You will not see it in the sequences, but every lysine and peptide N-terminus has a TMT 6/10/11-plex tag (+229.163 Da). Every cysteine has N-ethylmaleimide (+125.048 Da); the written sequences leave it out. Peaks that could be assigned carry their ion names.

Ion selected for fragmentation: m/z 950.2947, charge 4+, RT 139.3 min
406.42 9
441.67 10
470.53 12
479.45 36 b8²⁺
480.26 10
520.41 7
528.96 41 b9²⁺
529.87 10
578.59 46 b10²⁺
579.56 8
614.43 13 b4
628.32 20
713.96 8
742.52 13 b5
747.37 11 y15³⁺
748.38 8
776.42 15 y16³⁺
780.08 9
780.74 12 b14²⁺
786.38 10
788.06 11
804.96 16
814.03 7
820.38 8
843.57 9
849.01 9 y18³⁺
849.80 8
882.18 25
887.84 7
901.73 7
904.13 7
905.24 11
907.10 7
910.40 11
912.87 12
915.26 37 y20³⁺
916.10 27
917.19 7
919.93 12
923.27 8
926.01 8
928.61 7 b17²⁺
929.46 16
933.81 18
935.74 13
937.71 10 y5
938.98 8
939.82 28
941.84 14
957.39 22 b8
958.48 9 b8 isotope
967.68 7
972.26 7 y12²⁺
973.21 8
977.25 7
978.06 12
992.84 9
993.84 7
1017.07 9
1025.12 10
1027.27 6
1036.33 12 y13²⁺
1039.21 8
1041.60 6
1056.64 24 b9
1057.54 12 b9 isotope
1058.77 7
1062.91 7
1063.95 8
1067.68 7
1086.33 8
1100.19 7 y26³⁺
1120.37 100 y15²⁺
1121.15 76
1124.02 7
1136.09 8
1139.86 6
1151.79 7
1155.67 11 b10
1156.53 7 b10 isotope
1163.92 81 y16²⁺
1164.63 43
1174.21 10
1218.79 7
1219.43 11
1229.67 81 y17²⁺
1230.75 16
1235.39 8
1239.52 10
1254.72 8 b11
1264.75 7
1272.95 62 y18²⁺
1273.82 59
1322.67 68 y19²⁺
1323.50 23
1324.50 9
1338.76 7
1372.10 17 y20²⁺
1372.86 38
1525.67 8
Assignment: ISALQSAGVVVSMSPAQLGTTIYKEFEKR
Conf.: firm
Not ruled out: -
Mods: only the fixed ones; Chemical formula: C162[13C]12H288N39[15N]3O49S; Intensity explained: 46%; Bond coverage: 13 of 28; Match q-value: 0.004; Protein's organism: Mus musculus; Observed mass: 3797.150 Da; Stretches of unproven order: I1-A3, S6-G8, P15-A16, L18-K24, E25-R29

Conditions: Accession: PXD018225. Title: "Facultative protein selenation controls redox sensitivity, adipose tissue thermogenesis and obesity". Taxon: Mus musculus. Digestion was done with trypsin. Fragment spectra were generated by CID and measured on LTQ Orbitrap Velos. Fragment masses are of low resolution, good to about 0.5 m/z.